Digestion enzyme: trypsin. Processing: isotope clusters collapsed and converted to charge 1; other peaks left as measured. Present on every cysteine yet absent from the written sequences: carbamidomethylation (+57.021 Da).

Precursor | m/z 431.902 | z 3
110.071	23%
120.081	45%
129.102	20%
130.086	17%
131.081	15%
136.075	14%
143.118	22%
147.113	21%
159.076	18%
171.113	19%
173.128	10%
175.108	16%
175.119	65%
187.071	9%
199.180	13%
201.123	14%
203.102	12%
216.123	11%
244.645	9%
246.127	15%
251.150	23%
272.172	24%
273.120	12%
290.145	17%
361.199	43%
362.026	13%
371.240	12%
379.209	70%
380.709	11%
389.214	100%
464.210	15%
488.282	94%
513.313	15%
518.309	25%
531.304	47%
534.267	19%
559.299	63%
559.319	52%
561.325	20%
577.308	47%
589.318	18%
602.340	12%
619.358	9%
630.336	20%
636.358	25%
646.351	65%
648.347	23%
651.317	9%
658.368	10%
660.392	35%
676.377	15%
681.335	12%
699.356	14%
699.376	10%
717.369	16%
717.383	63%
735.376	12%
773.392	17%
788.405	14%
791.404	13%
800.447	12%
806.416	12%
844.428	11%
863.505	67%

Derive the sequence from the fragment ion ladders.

With m/z 431.902 and charge 3+, the precursor has a neutral mass of 1292.684 Da.

y series, C-terminal end first, starting from the mass of water plus a proton (19.018):
y1 175.119: +156.101 = R
y2 290.145: +115.026 = D
y3 389.214: +99.069 = V
y4 488.282: +99.068 = V
y5 559.319: +71.037 = A
y6 646.351: +87.032 = S
y7 717.383: +71.032 = A
From the last y ion to the whole peptide (MH+): 576.31 = a gap that this step does not resolve

b series, N-terminal residue first, counted from a proton (1.007):
b2 251.150: +250.143 = a mass that would fit H + L/I
b3 379.209: +128.059 = Q
b5 577.308: +198.099 = a mass that would fit P + T
b6 648.347: +71.039 = A
b7 735.376: +87.029 = S
b8 806.416: +71.040 = A

Putting the steps together: [250.143]Q[198.099]ASAVVDR. This is not a full sequence.

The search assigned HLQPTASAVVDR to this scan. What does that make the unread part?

- HL: calculated 250.143, observed 250.143
- PT: calculated 198.100, observed 198.099
The whole peptide comes to 1292.684 Da, against 1292.684 measured.

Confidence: almost certain
Marked peaks: 175.119 (y1), 290.145 (y2), 389.214 (y3), 488.282 (y4), 244.645 (y4^2+), 559.319 (y5), 646.351 (y6), 717.383 (y7), 251.150 (b2), 379.209 (b3), 577.308 (b5), 648.347 (b6), 735.376 (b7), 806.416 (b8), 273.120 (y2-NH3), 699.376 (y7-H2O), 361.199 (b3-H2O), 559.299 (b5-H2O), 630.336 (b6-H2O), 717.369 (b7-H2O), 788.405 (b8-H2O), 131.081 (internal AS-CO), 143.118 (internal AV-CO), 159.076 (internal AS), 171.113 (internal AV), 110.071 (immonium H)